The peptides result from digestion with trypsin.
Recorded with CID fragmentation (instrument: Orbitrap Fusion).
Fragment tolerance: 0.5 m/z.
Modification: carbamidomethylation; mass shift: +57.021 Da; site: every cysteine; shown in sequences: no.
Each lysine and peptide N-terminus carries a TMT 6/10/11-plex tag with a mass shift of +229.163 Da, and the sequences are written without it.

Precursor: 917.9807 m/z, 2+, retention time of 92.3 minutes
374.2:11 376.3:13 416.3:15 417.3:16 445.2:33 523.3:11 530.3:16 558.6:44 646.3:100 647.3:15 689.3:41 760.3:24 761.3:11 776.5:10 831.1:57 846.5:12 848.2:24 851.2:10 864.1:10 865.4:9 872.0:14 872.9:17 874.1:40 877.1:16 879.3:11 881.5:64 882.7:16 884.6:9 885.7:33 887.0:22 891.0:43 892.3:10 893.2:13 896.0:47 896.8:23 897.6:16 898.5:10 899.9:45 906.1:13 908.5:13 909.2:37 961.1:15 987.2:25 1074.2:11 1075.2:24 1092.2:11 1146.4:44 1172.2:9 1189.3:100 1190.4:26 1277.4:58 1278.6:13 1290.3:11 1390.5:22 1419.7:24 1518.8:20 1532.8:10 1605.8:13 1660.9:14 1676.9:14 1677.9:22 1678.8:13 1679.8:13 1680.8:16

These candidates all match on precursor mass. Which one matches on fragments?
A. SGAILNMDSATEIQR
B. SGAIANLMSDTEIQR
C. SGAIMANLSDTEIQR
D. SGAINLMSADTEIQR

SGAIMANLSDTEIQR, listed as C. Matches among the b and y ions: 14 for A, 19 for B, 22 for C and 16 for D.

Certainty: 99%
Marked peaks: 374.2 -> b2; 416.3 -> y3; 417.3 -> a3; 445.2 -> b3; 646.3 -> y5; 647.3 -> y5 isotope; 689.3 -> b5; 760.3 -> b6; 848.2 -> y7; 874.1 -> b7; 909.2 -> prec-H2O^2; 961.1 -> y8; 987.2 -> b8; 1074.2 -> b9; 1075.2 -> y9; 1146.4 -> y10; 1189.3 -> b10; 1190.4 -> b10 isotope; 1277.4 -> y11; 1278.6 -> y11 isotope; 1290.3 -> b11; 1390.5 -> y12; 1419.7 -> b12; 1518.8 -> y14; 1532.8 -> b13